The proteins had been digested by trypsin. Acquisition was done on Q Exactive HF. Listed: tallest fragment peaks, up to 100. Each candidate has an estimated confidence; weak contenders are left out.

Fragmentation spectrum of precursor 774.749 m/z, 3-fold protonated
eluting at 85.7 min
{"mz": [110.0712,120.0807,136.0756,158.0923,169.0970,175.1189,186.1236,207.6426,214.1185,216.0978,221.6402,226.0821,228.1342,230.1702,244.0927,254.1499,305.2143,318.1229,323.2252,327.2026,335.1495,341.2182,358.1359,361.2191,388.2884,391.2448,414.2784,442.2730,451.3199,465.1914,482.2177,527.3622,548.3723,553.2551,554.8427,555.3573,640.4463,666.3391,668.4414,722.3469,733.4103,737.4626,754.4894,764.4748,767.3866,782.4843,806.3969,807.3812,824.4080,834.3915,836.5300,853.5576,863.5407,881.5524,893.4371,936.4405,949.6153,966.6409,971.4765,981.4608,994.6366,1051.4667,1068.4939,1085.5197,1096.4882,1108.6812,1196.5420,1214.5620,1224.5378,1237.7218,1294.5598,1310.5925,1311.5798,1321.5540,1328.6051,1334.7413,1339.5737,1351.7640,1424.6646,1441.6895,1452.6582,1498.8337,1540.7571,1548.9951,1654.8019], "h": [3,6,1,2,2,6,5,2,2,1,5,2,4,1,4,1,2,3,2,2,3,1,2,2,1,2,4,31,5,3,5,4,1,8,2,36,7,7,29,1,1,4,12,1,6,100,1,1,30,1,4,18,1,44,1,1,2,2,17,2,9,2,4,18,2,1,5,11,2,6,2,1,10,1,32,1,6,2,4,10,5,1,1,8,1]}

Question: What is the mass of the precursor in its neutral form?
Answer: 2321.225 Da, i.e. (m/z − 1.00728) × 3.

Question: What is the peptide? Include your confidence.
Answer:
- [TMTpro]-HLLNVINENFGTLAFC[Carbamidomethyl]R (99%)

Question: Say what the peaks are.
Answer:
m/z 782.4843: b4+
m/z 881.5524: b5+
m/z 555.3573: b2+
m/z 1328.6051: y11+
m/z 442.2730: b1+
m/z 824.4080: y7+
m/z 668.4414: b3+
m/z 1085.5197: y9+
m/z 853.5576: a5+
m/z 971.4765: y8+
m/z 754.4894: a4+
m/z 1214.5620: y10+
m/z 1441.6895: y12+
m/z 1311.5798: y11-NH3+
m/z 994.6366: b6+
m/z 553.2551: y4+
m/z 640.4463: a3+
m/z 666.3391: y5+
m/z 175.1189: y1+
m/z 120.0807: immonium F
m/z 1237.7218: b8+
m/z 767.3866: y6+
m/z 221.6402: b1++
m/z 1196.5420: y10-H2O+
m/z 482.2177: y3+
m/z 186.1236: int(NV-CO)
m/z 228.1342: int(LN)
m/z 527.3622: a2+
m/z 244.0927: int(NE)
m/z 1068.4939: y9-NH3+
m/z 414.2784: a1+
m/z 1424.6646: y12-NH3+
m/z 318.1229: y2-NH3+
m/z 110.0712: immonium H
m/z 465.1914: y3-NH3+
m/z 335.1495: y2+
m/z 554.8427: b7++
m/z 305.2143: cleaved tag
m/z 966.6409: a6+
m/z 214.1185: int(NV)
m/z 358.1359: int(NEN)
m/z 327.2026: int(LNV)
m/z 226.0821: int(NE-H2O)
m/z 1351.7640: b9+
m/z 158.0923: y1-NH3+
m/z 1108.6812: b7+
m/z 216.0978: int(NE-CO)
m/z 341.2182: int(LLN)
m/z 807.3812: y7-NH3+
m/z 1540.7571: y13+
m/z 764.4748: b4-H2O+
m/z 1498.8337: b10+
m/z 806.3969: y7-H2O+
m/z 863.5407: b5-H2O+
m/z 1654.8019: y14+
m/z 1334.7413: b9-NH3+
m/z 1310.5925: y11-H2O+